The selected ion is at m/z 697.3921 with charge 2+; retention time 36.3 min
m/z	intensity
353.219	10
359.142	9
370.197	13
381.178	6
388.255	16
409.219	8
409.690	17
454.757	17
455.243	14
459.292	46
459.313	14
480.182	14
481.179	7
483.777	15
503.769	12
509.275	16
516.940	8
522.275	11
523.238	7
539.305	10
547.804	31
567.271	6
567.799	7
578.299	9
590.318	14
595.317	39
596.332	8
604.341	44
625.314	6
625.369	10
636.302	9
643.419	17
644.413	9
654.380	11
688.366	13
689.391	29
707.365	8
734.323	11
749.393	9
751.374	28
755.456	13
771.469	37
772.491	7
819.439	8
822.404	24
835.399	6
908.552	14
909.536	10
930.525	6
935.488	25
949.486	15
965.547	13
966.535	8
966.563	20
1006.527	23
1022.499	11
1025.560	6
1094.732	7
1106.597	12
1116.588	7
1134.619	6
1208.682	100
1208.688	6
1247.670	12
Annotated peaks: 388.255 is y3 | 459.292 is y4 | 643.419 is y6 | 771.469 is y7 | 965.547 is y9 | 547.804 is y10(2+) | 604.341 is y11(2+) | 751.374 is b7 | 822.404 is b8 | 935.488 is b9 | 1006.527 is b10 | 503.769 is b10(2+) | 567.799 is b11(2+) | 1247.670 is b12 | 1116.588 is b11-18
Match: SVLEGHQAIAQIK
Est. probability: 0.99
Monoisotopic mass: 1392.7725 Da
Precursor error: -2.1 ppm
Bonds covered: 10 of 12
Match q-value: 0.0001
Protein match: ABC-2 type transport system ATP-binding protein (SAMN05444388_102508, A0A1M5JFL4)
Protein positions: 235-247
Organism: Flavobacterium johnsoniae
Order taken from the database: S1-V2, G5-H6

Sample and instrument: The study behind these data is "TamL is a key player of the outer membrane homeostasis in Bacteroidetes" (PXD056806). Sample: Flavobacterium johnsoniae. The proteins had been digested by trypsin. The instrument in this experiment was timsTOF Pro.